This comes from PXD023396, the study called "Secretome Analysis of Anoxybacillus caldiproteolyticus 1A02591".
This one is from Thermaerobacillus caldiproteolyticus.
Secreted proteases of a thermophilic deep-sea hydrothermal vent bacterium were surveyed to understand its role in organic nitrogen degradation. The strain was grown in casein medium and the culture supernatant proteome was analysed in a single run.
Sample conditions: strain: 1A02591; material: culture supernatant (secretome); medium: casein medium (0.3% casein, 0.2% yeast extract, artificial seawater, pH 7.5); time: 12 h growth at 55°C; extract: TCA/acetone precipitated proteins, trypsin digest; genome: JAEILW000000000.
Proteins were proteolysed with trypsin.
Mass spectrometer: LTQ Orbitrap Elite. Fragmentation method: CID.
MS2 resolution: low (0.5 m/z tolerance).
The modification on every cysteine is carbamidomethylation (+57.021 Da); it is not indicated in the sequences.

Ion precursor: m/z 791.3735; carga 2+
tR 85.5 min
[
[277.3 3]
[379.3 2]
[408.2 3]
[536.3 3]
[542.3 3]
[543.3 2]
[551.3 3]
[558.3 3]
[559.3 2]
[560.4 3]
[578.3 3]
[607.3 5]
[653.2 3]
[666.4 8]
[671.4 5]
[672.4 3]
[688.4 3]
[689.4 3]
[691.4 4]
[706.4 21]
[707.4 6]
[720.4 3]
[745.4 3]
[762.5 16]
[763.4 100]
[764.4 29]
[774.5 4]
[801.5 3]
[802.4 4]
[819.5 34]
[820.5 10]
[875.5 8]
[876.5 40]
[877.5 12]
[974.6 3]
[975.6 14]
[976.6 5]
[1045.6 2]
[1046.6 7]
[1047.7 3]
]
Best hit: FEMQAVLPN[+0.9840]GDFGR
Certainty: very high
Explained intensity: 83%; Protein match: Alkyl hydroperoxide reductase subunit AhpC (HNR31_000931, A0A7W0BX40); Taxon: Thermaerobacillus caldiproteolyticus; Measured neutral mass: 1580.732 Da; Residues whose order the peaks leave open: F1-E2, G10-D11, F12-R14
Peak assignments: 763.4 (y7) | 876.5 (y8) | 819.5 (b7) | 764.4 (y7 isotope) | 706.4 (b6) | 975.6 (y9) | 877.5 (y8 isotope) | 820.5 (b7 isotope) | 666.4 (y6) | 1046.6 (y10) | 707.4 (b6 isotope) | 976.6 (y9 isotope) | 607.3 (b5) | 802.4 (b7-NH3) | 1047.7 (y10 isotope) | 745.4 (y7-H2O) | 689.4 (b6-NH3) | 536.3 (b4) | 551.3 (y5) | 277.3 (b2) | 688.4 (b6-H2O) | 801.5 (b7-H2O) | 408.2 (b3) | 379.3 (y3)